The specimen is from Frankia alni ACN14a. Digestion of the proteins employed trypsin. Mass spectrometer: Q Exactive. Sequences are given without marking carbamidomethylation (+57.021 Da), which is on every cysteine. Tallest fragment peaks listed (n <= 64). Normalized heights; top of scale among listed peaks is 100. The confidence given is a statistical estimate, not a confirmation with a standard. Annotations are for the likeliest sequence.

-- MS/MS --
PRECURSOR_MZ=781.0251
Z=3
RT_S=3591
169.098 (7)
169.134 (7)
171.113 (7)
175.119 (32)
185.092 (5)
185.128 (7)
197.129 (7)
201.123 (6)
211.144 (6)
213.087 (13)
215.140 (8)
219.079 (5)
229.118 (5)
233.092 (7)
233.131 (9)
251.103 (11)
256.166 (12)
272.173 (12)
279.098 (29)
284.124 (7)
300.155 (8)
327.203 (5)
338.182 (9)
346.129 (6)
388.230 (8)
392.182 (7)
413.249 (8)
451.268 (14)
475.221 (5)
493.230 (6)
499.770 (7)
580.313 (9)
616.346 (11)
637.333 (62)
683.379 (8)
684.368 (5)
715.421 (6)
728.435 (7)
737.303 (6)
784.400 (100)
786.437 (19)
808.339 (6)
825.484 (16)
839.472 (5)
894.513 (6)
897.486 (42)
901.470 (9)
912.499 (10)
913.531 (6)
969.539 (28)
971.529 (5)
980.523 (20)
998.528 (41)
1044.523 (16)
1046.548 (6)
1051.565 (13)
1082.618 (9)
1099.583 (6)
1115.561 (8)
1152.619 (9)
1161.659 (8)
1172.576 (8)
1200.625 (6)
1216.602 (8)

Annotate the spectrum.
y1 +R at 175.12, y2 +Y at 338.18, y3 +L at 451.27, y4 +E at 580.31, y5 +G at 637.33, y6 +F at 784.40, y7 +I at 897.49, y8 +M[Oxidation] at 1044.52, y9 +A at 1115.56, y10 +T at 1216.60, b2 +YD at 279.10, b3 +L at 392.18, b4 +T at 493.23, b6 +ED at 737.30, b7 +A at 808.34, y8-CH4SO at 980.52, y9-CH4SO at 1051.57, b4-H2O at 475.22, a2 at 251.10, int LT-H2O at 197.13, int DL-CO at 201.12, int LT at 215.14, int AM[Oxidation] at 219.08, int DL at 229.12, int GEL at 300.16

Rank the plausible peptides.
YDLTEDASTETAM[Oxidation]IFGELYR
Probability correct: 99%
Not ruled out: n/a